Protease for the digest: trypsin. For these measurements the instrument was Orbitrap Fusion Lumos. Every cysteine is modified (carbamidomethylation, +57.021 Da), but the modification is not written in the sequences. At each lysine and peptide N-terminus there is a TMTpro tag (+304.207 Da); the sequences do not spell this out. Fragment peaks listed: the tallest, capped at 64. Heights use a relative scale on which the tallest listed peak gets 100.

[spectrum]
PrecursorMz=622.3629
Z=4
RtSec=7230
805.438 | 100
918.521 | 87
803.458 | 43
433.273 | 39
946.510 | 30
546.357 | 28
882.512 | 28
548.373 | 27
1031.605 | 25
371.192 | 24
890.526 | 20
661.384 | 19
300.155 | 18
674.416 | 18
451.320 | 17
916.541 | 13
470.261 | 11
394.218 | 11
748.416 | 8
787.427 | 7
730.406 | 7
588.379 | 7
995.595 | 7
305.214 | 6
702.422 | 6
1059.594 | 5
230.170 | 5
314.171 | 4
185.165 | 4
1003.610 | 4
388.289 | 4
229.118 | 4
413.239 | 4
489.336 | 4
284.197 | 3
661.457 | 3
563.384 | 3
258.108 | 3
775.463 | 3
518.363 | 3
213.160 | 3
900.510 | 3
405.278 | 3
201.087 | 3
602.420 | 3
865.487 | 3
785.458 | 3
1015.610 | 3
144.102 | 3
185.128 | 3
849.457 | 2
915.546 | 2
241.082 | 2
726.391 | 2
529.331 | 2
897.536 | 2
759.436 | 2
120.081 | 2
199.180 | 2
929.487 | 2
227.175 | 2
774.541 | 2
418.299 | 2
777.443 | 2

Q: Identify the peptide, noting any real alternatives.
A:
* QIQELVEAIVLPM[+15.9949]NHK	0.99

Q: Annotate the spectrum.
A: 284.20: int AIV, 300.16: int VEA, 305.21: cleaved tag, 314.17: int EAI, 371.19: int IQE, 405.28: a1, 413.24: int LVEA, 433.27: b1, 451.32: y1, 470.26: int QELV, 518.36: a2, 529.33: b2-NH3, 546.36: b2, 588.38: y2, 674.42: b3, 702.42: y3, 775.46: a4, 777.44: y11-NH3 2+, 785.46: y4-CH4SO, 803.46: b4, 849.46: y4, 882.51: y5-CH4SO, 916.54: b5, 929.49: y5-NH3, 946.51: y5, 995.60: y6-CH4SO, 1015.61: b6, 1059.59: y6

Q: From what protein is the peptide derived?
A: 26S proteasome regulatory subunit 6A (Psmc3, O88685), residues 197 to 212.